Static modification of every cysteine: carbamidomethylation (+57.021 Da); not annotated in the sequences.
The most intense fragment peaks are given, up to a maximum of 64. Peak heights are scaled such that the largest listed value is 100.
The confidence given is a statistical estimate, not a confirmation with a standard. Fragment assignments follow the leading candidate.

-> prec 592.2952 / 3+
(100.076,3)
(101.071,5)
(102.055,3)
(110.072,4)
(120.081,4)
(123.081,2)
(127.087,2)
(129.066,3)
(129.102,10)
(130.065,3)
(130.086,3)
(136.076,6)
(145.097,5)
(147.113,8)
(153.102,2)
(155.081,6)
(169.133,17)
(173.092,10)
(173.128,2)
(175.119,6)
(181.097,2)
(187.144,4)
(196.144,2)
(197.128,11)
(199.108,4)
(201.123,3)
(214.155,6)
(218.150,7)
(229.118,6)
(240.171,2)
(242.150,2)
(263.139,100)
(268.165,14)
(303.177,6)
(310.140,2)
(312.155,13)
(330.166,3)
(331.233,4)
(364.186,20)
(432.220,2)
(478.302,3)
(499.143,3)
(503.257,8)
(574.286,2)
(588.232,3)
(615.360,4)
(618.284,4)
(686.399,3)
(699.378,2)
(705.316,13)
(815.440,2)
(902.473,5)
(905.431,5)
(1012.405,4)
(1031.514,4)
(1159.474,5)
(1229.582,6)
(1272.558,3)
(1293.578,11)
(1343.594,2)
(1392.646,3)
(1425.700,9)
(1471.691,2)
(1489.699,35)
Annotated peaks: 147.113 [y1], 218.150 [y2], 331.233 [y3], 478.302 [y4], 615.360 [y5], 686.399 [y6], 1392.646 [y12], 1489.699 [y13], 173.092 [b2], 129.102 [y1-H2O], 130.086 [y1-NH3], 201.123 [y2-NH3], 1425.700 [y13-CH4SO], 1471.691 [y13-H2O], 155.081 [b2-H2O], 268.165 [b3-H2O], 145.097 [a2], 102.055 [immonium E], 110.072 [immonium H], 120.081 [immonium F]
Putative IDs:
1. ATIPLDM(+15.99)ESDAHFLAK | 99%
Modifications: oxidation on M7
Monoisotopic mass: 1773.8607 Da
Bonds covered: 9 of 15
Measured neutral mass: 1773.864 Da
Order taken from the database: A1-T2, L5-D10

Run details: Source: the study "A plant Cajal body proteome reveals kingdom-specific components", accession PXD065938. The sample material stems from Nicotiana benthamiana. Experimental condition: material: leaf; extract: streptavidin-enriched biotinylated proteins; treatment: biotin labelling; method: Q Exactive HF, top7; pooled peak list. Protein cleavage by trypsin. The software merged each recognised isotope cluster into one peak at charge 1.